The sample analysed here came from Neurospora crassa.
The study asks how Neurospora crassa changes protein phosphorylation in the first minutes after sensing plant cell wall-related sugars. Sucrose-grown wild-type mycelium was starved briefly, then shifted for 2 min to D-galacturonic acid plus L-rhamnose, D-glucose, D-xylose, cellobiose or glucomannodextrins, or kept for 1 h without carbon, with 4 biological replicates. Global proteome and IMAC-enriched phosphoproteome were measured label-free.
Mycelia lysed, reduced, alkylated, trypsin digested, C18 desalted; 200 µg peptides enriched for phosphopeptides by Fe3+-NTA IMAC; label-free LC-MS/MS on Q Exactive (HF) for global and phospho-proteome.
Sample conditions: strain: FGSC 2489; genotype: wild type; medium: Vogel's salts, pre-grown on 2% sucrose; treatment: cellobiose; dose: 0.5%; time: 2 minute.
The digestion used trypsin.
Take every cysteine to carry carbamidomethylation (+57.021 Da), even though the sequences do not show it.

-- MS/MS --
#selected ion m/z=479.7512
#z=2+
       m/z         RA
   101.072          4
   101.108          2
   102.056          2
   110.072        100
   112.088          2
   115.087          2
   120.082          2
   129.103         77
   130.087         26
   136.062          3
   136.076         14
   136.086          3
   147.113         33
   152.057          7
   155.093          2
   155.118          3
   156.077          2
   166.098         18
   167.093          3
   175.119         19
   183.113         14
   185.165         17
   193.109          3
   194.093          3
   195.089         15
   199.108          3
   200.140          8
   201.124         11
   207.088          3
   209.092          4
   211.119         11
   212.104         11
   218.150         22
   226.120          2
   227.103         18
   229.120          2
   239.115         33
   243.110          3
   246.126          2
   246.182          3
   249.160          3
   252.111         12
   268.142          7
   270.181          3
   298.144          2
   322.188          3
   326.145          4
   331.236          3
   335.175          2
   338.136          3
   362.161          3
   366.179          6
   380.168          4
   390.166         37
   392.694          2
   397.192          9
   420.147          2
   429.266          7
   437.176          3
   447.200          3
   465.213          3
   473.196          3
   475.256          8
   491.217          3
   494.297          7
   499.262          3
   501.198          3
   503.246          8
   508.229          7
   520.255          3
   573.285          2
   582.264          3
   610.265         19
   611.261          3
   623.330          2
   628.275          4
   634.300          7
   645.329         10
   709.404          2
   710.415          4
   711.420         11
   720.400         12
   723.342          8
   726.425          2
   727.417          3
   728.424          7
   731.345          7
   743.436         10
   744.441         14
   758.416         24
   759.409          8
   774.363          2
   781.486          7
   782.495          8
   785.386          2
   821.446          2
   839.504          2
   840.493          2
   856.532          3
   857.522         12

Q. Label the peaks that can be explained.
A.
- y1 +K, 147.113
- y2 +A, 218.150
- y3 +I, 331.236
- y4 +Y, 494.297
- y5 +E, 623.330
- y6 +P, 720.400
- y7 +T, 821.446
- b2 +HT, 239.115
- b4 +PE, 465.213
- b5 +Y, 628.275
- y1-H2O, 129.103
- y1-NH3, 130.087
- y2-H2O, 200.140
- y2-NH3, 201.124
- b4-H2O, 447.200
- b5-H2O, 610.265
- b6-H2O, 723.342
- a2, 211.119
- internal PEY, 390.166
- internal TPEY, 491.217
- K immonium, 101.108
- E immonium, 102.056
- H immonium, 110.072
- Y immonium, 136.076

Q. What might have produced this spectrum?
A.
* HTPEYIAK - firm, 99%

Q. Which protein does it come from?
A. Large ribosomal subunit protein uL24m (mrpl40, Q7RXU7), residues 287 to 294.

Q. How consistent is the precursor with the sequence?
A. The m/z calculates to 479.7533, so the error is -4.3 ppm.

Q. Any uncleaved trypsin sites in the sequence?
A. There are none.

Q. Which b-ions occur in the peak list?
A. b2, b4 and b5.